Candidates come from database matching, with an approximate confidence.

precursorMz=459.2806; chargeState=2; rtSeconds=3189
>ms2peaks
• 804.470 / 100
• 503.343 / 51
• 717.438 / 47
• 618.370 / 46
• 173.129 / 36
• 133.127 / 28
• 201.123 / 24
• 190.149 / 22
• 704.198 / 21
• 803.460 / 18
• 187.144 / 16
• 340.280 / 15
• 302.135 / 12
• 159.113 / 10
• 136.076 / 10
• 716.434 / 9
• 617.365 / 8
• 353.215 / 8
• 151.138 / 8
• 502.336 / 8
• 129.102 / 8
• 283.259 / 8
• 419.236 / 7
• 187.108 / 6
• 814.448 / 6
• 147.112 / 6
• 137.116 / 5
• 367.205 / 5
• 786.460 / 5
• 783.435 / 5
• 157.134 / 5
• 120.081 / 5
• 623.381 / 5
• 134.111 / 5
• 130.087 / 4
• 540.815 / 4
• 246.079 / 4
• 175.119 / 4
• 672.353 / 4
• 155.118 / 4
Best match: LSVDYGK[Label:2H(4)]K[Label:2H(4)]
Conf.: 0.99
Modified residues: a SILAC label on K7 and a SILAC label on K8
Error: -0.3 ppm
Intensity explained: 73%
Bond coverage: 7 of 7
Annotation:
- y1-H2O, 133.127
- y1-NH3, 134.111
- Imm-Y, 136.076
- y1, 151.138
- int SV-CO, 159.113
- a2, 173.129
- int SV, 187.108
- int GK[Label:2H(4)], 190.149
- b2, 201.123
- y2, 283.259
- int SVD, 302.135
- y3, 340.280
- int YGK[Label:2H(4)], 353.215
- y4, 503.343
- y5, 618.370
- y6, 717.438
- y7-H2O, 786.460
- y7, 804.470

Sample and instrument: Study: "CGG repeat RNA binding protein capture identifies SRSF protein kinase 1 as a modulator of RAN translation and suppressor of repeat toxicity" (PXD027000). The sample under study is from Homo sapiens. Recorded for this sample: strain: HEK293T; material: cells; extract: FLAG pull-down of PP7-tagged RNA. Digestion of the proteins employed trypsin. Which instrument and fragmentation? Orbitrap Fusion and HCD.